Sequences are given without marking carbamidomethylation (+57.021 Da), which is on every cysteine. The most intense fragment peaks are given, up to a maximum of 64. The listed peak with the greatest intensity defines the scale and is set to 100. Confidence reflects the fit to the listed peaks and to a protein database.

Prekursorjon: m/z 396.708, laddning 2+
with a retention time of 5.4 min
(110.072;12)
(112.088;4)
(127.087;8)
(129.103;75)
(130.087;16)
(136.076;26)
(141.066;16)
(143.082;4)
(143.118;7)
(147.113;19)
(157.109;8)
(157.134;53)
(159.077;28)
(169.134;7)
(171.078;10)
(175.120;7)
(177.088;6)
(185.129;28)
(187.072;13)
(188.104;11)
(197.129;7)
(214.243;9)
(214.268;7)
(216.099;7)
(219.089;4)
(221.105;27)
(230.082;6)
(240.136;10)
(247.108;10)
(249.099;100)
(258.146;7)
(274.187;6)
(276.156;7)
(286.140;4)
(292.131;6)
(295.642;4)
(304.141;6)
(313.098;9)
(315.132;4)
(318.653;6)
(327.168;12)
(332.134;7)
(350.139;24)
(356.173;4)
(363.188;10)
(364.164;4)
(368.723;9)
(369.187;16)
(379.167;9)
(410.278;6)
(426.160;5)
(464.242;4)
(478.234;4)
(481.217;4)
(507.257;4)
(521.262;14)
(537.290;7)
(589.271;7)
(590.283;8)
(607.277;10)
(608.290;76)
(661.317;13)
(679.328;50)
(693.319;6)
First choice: LASGTSEK, probability 99%
PTMs: none | Chemical formula: C32H57N9O14 | Calculated monoisotopic mass: 791.4025 Da | Bonds covered: 6 of 7 | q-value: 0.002 | Residues the ladder does not order: G4-T5
Explained peaks:
(110.072;12) <none>
(112.088;4) <none>
(127.087;8) <none>
(129.103;75) <y1-H2O>
(130.087;16) <y1-NH3>
(136.076;26) <none>
(141.066;16) <none>
(143.082;4) <none>
(143.118;7) <none>
(147.113;19) <y1>
(157.109;8) <none>
(157.134;53) <a2>
(159.077;28) <none>
(169.134;7) <none>
(171.078;10) <none>
(175.120;7) <none>
(177.088;6) <none>
(185.129;28) <b2>
(187.072;13) <none>
(188.104;11) <none>
(197.129;7) <none>
(214.243;9) <none>
(214.268;7) <none>
(216.099;7) <int ASG>
(219.089;4) <none>
(221.105;27) <none>
(230.082;6) <none>
(240.136;10) <none>
(247.108;10) <none>
(249.099;100) <none>
(258.146;7) <y2-H2O>
(274.187;6) <none>
(276.156;7) <y2>
(286.140;4) <none>
(292.131;6) <none>
(295.642;4) <y6-H2O(2+)>
(304.141;6) <none>
(313.098;9) <none>
(315.132;4) <none>
(318.653;6) <none>
(327.168;12) <none>
(332.134;7) <none>
(350.139;24) <none>
(356.173;4) <none>
(363.188;10) <y3>
(364.164;4) <none>
(368.723;9) <none>
(369.187;16) <none>
(379.167;9) <none>
(410.278;6) <none>
(426.160;5) <none>
(464.242;4) <none>
(478.234;4) <none>
(481.217;4) <none>
(507.257;4) <none>
(521.262;14) <y5>
(537.290;7) <none>
(589.271;7) <none>
(590.283;8) <y6-H2O>
(607.277;10) <none>
(608.290;76) <y6>
(661.317;13) <y7-H2O>
(679.328;50) <y7>
(693.319;6) <none>

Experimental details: The sample was prepared from Danio rerio. GI tract homogenized in 1% SDS with sonication; proteins run ~2 cm into 12% SDS-PAGE, in-gel reduction, alkylation and trypsin digestion; peptides extracted with formic acid/acetonitrile; label-free LC-MS/MS on Q Exactive HF. Sample conditions: material: gastrointestinal tract. The protein sample was treated with trypsin for digestion. Instrument = Q Exactive HF; fragmentation = HCD.